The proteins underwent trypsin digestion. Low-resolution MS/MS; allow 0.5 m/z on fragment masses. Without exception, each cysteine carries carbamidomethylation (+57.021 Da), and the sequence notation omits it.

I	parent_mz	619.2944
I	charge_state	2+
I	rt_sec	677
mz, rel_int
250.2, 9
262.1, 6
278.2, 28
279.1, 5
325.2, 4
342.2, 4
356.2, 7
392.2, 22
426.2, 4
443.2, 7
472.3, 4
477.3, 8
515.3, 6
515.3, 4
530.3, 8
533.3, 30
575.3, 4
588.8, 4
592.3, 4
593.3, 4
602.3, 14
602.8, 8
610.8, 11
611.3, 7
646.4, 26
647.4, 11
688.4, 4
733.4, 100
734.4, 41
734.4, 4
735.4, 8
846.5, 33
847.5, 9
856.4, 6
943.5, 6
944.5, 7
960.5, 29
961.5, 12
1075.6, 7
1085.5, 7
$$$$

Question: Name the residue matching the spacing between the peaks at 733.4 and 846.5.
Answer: The interval measures 113.1 and matches leucine or isoleucine (L/I), residue mass 113.1.

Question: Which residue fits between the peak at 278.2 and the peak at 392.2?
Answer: Gap of 114.0 observed, consistent with residue mass 114.0 for asparagine (N).

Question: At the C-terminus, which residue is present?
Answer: Arginine, symbol R.

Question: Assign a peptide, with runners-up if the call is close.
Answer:
- YNNLSLENDR (0.99)

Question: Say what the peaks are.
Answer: 533.3 = y4, 646.4 = y5, 733.4 = y6, 846.5 = y7, 960.5 = y8, 278.2 = b2, 392.2 = b3, 592.3 = b5, 515.3 = y4-H2O, 943.5 = y8-NH3, 575.3 = b5-NH3, 688.4 = b6-NH3, 250.2 = a2, 477.3 = a4, 647.4 = y5 iso1, 734.4 = y6 iso1, 847.5 = y7 iso1, 961.5 = y8 iso1

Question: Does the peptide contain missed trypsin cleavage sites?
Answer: None.